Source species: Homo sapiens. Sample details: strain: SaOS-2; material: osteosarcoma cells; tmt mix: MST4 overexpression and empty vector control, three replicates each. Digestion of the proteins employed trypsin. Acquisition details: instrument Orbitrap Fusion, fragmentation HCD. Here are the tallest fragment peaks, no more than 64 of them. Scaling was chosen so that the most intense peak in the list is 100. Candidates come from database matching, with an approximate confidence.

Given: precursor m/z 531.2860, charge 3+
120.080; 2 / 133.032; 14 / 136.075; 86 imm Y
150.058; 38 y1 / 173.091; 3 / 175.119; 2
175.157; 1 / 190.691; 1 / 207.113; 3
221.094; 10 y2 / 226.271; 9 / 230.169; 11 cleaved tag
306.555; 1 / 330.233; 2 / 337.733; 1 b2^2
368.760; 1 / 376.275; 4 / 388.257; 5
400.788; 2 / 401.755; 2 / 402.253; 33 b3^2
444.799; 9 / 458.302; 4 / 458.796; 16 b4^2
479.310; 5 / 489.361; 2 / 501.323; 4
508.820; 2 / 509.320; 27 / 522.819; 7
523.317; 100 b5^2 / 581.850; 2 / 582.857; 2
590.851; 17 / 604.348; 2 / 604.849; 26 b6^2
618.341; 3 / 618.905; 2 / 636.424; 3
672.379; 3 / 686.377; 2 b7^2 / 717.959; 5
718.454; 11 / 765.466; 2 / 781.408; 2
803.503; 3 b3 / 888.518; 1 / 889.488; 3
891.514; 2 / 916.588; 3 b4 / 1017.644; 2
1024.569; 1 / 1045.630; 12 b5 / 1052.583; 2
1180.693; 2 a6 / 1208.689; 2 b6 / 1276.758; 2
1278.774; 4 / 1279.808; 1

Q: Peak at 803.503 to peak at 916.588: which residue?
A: A residue mass of 113.084, that of leucine or isoleucine (L/I), matches the observed gap of 113.085.

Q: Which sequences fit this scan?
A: [TMT6plex]-K[TMT6plex]SEIEYYAM [confident, 99%]

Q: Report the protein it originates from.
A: Large ribosomal subunit protein eL30 (RPL30, P62888), residues 57 to 65.

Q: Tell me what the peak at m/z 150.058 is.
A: m/z 150.058, ion y1, the last residue (M), charge 1+.

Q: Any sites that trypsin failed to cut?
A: 1, namely after K1.